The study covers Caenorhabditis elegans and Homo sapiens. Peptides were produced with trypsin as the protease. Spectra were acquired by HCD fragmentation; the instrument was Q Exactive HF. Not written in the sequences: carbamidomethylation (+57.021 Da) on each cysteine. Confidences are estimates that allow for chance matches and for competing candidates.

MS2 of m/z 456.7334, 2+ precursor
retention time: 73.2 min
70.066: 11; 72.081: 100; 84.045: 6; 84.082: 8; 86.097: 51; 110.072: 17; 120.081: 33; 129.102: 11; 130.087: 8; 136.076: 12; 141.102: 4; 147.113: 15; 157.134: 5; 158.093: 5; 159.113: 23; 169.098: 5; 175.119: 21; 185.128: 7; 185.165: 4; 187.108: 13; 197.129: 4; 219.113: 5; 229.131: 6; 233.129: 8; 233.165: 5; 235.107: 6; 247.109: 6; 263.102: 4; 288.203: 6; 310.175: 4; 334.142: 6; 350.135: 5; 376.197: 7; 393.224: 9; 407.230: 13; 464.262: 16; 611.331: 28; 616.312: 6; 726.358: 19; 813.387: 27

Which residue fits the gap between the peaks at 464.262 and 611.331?
The match is phenylalanine (F): gap 147.069, residue mass 147.068.

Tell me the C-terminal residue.
R = arginine.

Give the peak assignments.
175.119  y1 +R
393.224  y3 +FA
464.262  y4 +A
611.331  y5 +F
726.358  y6 +D
813.387  y7 +S
187.108  b2 +VS
158.093  y1-17
229.131  y2-17
376.197  y3-17
169.098  b2-18
159.113  a2
219.113  int. FA
235.107  int. DF-28
263.102  int. DF
334.142  int. DFA
350.135  int. SDF
72.081  immonium V
120.081  immonium F

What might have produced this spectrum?
- VSDFAFAR: 99%

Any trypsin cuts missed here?
It has none.